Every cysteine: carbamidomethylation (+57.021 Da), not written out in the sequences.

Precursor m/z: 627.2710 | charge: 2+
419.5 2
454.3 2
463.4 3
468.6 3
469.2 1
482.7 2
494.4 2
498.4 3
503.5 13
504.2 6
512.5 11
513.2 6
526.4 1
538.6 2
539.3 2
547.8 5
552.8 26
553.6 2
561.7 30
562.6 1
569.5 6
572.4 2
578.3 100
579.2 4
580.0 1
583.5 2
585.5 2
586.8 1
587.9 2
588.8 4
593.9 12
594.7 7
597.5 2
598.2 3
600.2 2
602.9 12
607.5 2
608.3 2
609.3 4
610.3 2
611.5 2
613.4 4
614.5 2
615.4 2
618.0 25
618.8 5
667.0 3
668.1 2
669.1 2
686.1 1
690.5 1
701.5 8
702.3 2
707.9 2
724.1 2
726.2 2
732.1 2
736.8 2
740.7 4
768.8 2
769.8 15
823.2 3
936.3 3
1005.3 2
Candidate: SRS(+79.97)CHDLSVL - 55% or S(+79.97)RSCHDLSVL - 40%
Protein: GTP-binding protein REM 2 (Rem2, Q8VEL9); Organism: Mus musculus; Neutral mass: 1252.527 Da
Interpreted peaks, assuming the first:
| m/z | ion |
|---|---|
| 823.2 | b6 |
| 936.3 | b7 |
| 561.7 | b9^2+ |
| 512.5 | b8^2+ or b9-H3PO4^2+ |
| 578.3 | parent-H3PO4^2+ |
| 618.0 | parent-H2O^2+ |

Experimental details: The biological material was derived from Mus musculus. Sample conditions: material: hippocampus; time: 9 months of age; extract: TiO2-enriched phosphopeptides. Proteins were subjected to digestion with trypsin. Recorded with CID fragmentation (instrument: LTQ Orbitrap Elite). Fragment masses are of low resolution, good to about 0.5 m/z.